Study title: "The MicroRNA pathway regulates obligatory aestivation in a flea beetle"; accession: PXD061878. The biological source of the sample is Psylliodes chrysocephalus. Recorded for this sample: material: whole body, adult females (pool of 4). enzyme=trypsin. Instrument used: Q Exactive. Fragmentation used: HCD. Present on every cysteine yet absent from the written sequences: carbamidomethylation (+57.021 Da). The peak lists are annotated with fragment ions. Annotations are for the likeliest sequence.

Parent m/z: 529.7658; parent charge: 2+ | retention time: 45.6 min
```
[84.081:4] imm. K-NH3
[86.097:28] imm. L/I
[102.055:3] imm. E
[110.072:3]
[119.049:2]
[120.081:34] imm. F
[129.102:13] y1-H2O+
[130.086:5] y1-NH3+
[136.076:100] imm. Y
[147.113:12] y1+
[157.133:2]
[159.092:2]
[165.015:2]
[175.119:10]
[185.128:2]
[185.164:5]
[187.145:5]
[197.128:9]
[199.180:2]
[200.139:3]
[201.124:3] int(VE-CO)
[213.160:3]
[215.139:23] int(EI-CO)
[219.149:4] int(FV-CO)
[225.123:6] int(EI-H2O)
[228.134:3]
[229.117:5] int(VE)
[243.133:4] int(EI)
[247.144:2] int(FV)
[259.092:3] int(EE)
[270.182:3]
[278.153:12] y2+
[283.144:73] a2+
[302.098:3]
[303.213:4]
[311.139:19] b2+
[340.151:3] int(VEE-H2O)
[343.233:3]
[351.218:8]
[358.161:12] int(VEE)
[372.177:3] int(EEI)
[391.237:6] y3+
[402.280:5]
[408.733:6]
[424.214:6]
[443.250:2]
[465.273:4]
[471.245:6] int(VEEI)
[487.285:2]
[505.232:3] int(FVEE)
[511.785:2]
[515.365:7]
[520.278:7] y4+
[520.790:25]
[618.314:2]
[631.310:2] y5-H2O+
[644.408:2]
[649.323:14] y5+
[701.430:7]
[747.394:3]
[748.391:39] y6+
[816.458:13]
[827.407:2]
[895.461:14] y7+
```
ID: YFVEEIMK, probability 0.99
Share of listed intensity explained: 74%; Bond coverage: 7 of 7; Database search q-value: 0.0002; Source protein: UDP-glucose 4-epimerase (PSYICH_LOCUS11013, A0A9P0D273); Location: 199-206; Measured neutral mass: 1057.517 Da